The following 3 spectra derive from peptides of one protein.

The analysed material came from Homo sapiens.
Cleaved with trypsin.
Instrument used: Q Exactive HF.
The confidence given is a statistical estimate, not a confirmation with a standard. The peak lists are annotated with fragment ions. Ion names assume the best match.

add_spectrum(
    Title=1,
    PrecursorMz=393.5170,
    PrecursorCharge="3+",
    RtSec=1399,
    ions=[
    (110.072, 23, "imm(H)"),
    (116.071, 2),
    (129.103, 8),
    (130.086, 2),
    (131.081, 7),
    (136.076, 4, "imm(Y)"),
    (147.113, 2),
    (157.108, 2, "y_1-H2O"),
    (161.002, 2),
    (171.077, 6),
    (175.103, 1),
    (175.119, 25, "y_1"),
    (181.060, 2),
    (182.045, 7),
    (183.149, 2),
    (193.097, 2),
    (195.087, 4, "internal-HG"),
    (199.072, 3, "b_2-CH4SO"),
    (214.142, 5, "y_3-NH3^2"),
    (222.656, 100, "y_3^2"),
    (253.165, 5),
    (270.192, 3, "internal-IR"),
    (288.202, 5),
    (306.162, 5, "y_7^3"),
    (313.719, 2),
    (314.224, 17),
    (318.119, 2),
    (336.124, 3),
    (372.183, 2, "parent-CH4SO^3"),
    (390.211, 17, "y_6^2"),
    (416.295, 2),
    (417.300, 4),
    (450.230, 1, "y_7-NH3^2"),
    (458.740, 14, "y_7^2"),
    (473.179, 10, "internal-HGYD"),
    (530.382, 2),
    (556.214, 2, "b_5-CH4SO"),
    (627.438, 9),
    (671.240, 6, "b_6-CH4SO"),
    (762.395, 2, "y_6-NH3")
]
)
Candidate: DM[+15.9949]HGYDIRR
Reliability: 90%

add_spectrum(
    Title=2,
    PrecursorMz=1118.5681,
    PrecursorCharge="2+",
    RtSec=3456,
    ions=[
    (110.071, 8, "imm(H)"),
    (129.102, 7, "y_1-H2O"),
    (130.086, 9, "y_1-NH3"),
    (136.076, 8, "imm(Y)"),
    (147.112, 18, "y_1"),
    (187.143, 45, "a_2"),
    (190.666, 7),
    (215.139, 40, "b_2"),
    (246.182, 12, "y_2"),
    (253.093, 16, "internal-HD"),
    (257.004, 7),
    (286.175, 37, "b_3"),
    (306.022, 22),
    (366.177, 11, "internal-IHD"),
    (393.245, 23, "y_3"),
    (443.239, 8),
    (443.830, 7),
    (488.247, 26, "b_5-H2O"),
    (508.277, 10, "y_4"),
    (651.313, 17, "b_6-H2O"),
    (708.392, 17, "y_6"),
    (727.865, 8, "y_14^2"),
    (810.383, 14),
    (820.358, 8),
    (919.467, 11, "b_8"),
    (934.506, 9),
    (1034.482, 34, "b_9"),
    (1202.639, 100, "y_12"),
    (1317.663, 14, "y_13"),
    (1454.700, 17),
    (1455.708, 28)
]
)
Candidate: TIAYGYIHDPSGGPVSLDFVK
Reliability: 99%

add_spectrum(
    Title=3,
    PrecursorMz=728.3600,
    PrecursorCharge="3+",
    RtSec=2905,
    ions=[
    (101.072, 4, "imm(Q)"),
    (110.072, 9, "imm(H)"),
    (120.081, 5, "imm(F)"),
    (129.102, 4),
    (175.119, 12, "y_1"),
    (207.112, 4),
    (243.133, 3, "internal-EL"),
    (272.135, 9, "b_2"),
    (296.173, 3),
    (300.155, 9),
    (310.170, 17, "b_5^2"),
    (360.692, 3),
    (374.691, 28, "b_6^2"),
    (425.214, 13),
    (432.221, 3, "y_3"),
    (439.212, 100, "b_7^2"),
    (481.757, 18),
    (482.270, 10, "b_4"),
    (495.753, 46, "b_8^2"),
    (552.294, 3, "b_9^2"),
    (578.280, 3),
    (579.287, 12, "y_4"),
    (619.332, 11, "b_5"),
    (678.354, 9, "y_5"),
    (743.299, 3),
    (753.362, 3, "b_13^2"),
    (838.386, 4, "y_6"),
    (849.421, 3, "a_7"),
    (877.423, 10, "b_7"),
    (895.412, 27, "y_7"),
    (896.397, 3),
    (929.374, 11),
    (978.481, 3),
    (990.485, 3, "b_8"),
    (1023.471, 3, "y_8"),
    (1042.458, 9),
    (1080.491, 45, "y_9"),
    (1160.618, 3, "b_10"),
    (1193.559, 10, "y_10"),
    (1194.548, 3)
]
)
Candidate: RDPLHEELLGQGC[+57.0215]VFQER
Reliability: 99%

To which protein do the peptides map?
Sarcosine dehydrogenase, mitochondrial (SARDH, Q9UL12).

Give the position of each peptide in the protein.
DMHGYDIRR (436-444), RDPLHEELLGQGCVFQER (485-502), TIAYGYIHDPSGGPVSLDFVK (864-884).

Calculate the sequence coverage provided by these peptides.
48 of the 918 residues, or 5%.